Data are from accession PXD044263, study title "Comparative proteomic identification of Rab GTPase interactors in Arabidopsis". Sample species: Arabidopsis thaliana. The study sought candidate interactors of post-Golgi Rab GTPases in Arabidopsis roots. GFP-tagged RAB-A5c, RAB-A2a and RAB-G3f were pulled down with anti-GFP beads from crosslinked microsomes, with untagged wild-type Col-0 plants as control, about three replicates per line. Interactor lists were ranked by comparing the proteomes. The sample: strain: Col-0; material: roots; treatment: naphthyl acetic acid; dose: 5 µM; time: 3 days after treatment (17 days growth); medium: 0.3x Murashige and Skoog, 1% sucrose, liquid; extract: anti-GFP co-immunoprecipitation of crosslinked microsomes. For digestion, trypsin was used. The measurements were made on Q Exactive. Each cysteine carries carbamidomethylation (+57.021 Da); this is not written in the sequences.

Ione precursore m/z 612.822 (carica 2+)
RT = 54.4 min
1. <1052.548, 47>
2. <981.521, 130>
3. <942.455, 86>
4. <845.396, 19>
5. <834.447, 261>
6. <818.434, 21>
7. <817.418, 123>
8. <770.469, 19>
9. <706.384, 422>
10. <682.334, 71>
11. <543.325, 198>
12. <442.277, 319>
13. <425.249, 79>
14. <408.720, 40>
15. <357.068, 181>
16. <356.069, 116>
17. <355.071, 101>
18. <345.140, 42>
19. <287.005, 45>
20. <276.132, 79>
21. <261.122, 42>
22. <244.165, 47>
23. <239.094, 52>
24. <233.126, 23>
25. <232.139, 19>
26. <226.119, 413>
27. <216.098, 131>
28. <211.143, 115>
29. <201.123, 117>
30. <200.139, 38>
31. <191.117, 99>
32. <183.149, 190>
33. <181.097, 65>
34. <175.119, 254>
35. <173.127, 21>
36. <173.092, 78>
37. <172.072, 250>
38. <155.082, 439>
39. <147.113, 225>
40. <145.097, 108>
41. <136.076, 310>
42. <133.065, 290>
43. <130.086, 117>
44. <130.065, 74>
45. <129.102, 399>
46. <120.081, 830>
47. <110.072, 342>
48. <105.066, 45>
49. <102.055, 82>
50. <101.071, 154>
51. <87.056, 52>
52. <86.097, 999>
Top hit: ATAFQYTPLGR
Probability: 99%
Mods: none
Formula: C56H85N15O16
Intensity explained: 64%
Cleavages seen: 8 of 10
Neutral mass: 1223.629 Da
Order not shown by the fragments: A1-T2, P8-L9
Annotation:
86.097 → imm L/I
101.071 → imm Q
120.081 → imm F
136.076 → imm Y
145.097 → a2
155.082 → b2-18
173.092 → b2
175.119 → y1
183.149 → PL-28 internal
211.143 → PL internal
226.119 → b3-18
232.139 → y2
276.132 → FQ internal
408.720 → y7-18^2+
425.249 → y4-17
442.277 → y4
543.325 → y5
706.384 → y6
817.418 → y7-17
834.447 → y7
981.521 → y8
1052.548 → y9